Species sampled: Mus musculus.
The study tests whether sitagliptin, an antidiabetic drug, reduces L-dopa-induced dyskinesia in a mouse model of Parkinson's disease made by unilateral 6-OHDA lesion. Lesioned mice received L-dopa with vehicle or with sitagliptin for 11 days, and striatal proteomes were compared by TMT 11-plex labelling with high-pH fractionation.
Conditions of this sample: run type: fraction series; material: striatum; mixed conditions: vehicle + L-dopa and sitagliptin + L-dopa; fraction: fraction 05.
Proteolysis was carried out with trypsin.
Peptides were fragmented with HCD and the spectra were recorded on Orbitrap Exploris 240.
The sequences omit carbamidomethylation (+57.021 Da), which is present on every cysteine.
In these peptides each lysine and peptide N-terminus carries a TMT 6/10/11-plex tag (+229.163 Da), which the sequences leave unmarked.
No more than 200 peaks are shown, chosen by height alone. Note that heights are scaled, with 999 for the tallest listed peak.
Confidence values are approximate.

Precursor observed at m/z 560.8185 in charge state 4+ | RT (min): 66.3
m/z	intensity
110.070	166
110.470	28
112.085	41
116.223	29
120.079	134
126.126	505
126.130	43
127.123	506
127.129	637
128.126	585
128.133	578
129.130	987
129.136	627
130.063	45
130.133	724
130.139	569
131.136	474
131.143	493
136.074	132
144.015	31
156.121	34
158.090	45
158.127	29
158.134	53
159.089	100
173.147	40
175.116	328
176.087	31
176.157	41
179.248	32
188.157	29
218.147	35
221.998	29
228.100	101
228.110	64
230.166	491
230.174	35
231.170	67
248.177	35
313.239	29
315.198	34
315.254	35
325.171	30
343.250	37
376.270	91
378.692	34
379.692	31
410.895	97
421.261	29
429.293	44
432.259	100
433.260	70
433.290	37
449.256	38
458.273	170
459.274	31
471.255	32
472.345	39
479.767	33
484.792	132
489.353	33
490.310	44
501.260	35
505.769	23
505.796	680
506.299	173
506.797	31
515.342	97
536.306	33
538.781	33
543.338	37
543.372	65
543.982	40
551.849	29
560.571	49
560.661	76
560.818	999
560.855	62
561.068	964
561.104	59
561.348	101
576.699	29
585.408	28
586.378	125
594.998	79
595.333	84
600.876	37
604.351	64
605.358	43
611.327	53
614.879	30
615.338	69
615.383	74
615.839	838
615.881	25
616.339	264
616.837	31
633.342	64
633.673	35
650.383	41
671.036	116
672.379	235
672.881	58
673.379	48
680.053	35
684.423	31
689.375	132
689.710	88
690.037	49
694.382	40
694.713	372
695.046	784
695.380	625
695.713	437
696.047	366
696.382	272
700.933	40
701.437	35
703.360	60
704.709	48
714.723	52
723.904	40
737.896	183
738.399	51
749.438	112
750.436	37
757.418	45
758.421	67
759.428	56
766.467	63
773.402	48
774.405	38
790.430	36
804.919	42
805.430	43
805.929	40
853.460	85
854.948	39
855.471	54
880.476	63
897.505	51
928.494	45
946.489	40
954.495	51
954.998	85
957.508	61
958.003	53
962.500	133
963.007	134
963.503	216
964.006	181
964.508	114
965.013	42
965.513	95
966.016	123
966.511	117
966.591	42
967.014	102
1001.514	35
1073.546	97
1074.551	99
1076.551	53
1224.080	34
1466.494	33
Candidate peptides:
#1 LDH(+15.99)KFDLMYAKR [90%]
Molecular formula: C94[13C]12H169N22[15N]3O25S; Theoretical neutral mass: 2239.2756 Da; Precursor error: -13.7 ppm; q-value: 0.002; Observed mass: 2239.245 Da; Order not fixed by the main ion series: F5-D6, Y9-A10
Fragment annotation: 560.818 p++++, 129.130 tag reporter, 561.068 p++++ 13C, 615.839 b6++, 130.133 tag reporter, 505.796 y6++, 127.129 tag reporter, 129.136 tag reporter, 128.126 tag reporter, 128.133 tag reporter, 130.139 tag reporter, 127.123 tag reporter, 126.126 tag reporter, 131.143 tag reporter, 230.166 whole tag, 131.136 tag reporter, 175.116 y1, 616.339 b6++ 13C, 672.379 b7++, 737.896 b8++, 506.299 y6++ 13C, 458.273 b2, 110.070 Imm-H, 120.079 Imm-F, 484.792 b4++, 136.074 Imm-Y, 586.378 y3-NH3, 749.438 y4-NH3, 515.342 y2-NH3, 410.895 b6+++, 595.333 y10+++ 13C, 594.998 y10+++, 231.170 whole tag 13C, 633.342 y11+++, 880.476 y5-NH3, 766.467 y4, 672.881 b7++ 13C, 611.327 b3, 897.505 y5, 738.399 b8++ 13C, 773.402 internal-DH(+15.99)KF, 673.379 b7++ 13C2, 158.090 y1-NH3, 429.293 internal-AK, 126.130 tag reporter, 112.085 Imm-R-NH3, 543.982 y9+++, 854.948 b10++, 774.405 internal-DH(+15.99)KF 13C, 449.256 y5++, 343.250 b1, 750.436 y4-NH3 13C, 315.254 a1, 633.673 y11+++ 13C, 616.837 b6++ 13C2, 506.797 y6++ 13C2, 459.274 b2 13C